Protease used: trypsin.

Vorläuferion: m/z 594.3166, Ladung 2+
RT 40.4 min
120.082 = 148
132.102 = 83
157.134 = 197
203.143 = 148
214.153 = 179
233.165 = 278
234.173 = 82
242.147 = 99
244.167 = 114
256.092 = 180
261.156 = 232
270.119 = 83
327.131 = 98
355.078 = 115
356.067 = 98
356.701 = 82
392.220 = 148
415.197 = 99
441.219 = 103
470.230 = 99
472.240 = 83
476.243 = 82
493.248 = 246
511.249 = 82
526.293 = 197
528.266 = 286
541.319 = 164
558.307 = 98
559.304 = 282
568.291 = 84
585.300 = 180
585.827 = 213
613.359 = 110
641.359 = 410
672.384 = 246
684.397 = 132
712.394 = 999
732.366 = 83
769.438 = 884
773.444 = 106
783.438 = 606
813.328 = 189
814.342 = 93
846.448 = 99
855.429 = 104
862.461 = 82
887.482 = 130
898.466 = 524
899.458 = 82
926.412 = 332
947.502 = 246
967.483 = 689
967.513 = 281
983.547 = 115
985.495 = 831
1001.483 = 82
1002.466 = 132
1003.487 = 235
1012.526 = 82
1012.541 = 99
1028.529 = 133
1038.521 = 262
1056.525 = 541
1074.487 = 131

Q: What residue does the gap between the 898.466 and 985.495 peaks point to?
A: That is a gap of 87.029, so it matches serine (S) (residue mass 87.032).

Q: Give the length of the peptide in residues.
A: The peptide is 11 residues long.

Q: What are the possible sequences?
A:
- REELLAADSAL	0.99

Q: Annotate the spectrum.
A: 132.102 -> y1, 203.143 -> y2, 476.243 -> y5, 773.444 -> y8, 415.197 -> b3, 641.359 -> b5, 712.394 -> b6, 356.701 -> b6(2+), 783.438 -> b7, 392.220 -> b7(2+), 898.466 -> b8, 985.495 -> b9, 493.248 -> b9(2+), 1056.525 -> b10, 511.249 -> b4-17, 441.219 -> b8-17(2+), 967.483 -> b9-18, 1038.521 -> b10-18, 1028.529 -> a10

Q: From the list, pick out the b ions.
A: b3, b5, b6, b7, b8, b9 and b10.

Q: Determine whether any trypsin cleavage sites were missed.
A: 1 in total, after R1.